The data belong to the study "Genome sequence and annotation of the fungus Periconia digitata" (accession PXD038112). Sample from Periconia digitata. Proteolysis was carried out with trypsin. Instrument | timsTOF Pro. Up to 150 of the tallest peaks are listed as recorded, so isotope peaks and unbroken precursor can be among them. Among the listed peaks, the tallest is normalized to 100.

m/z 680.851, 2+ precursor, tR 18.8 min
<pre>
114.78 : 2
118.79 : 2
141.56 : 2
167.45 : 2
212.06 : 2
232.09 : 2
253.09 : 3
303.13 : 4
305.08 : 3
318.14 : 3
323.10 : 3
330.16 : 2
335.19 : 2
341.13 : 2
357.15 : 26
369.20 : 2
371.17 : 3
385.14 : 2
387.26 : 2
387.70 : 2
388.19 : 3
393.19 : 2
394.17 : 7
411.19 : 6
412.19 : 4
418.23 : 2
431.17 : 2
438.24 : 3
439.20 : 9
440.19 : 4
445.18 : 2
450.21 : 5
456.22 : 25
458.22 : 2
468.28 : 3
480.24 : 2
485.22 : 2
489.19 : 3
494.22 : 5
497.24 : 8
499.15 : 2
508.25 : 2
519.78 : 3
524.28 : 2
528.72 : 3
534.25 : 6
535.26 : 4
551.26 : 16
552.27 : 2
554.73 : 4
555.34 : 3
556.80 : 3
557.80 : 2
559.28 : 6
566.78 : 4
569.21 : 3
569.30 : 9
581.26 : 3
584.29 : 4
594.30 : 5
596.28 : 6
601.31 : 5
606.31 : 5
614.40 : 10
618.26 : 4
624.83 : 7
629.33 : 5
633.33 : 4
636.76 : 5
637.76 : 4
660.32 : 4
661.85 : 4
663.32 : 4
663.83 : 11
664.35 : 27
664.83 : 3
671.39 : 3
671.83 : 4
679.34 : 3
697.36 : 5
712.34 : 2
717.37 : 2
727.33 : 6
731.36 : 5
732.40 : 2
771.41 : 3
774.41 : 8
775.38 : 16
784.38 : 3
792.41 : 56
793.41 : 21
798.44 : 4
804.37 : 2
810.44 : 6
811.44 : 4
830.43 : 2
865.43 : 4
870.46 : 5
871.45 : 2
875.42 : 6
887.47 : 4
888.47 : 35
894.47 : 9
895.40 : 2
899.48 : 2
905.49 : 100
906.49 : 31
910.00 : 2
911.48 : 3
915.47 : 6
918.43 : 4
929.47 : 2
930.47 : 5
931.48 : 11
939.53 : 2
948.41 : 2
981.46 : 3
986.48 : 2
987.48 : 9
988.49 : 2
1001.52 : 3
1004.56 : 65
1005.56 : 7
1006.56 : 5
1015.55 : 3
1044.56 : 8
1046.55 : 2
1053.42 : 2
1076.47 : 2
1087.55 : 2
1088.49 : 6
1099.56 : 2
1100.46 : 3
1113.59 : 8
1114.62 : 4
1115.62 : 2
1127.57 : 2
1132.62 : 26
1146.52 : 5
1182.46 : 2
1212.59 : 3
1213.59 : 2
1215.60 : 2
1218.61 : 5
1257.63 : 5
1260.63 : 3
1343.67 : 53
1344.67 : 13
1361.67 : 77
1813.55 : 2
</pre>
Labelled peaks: y3 (335.19); y4 (450.21); y5 (551.26); y6 (664.35); y7 (792.41); y8 (905.49); y9 (1004.56); y10 (1132.62); b3 (357.15); b4 (456.22); b5 (569.30); b6 (697.36); b7 (810.44); b8 (911.48); b10 (1127.57); y7-NH3 (775.38); y7-H2O(2+) (387.70); y7-NH3(2+) (388.19); y8-H2O (887.47); y8-NH3 (888.47); y10-H2O (1114.62); b2-NH3 (212.06); b4-NH3 (439.20); b8-NH3 (894.47); a10 (1099.56); int(LTD) (330.16); int(QLTD) (458.22); y5 13C (552.27); y7 13C (793.41); b7 13C (811.44); y8 13C (906.49); y9 13C (1005.56); y9 13C2 (1006.56); y10-H2O 13C (1115.62)
Candidate: NNQVIQLTDTSK
Estimated probability: 99%
Modifications: none | Calculated monoisotopic mass: 1359.6994 Da | Matched intensity: 49% | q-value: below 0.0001 | Observed mass: 1359.687 Da | Residues the ladder does not order: S11-K12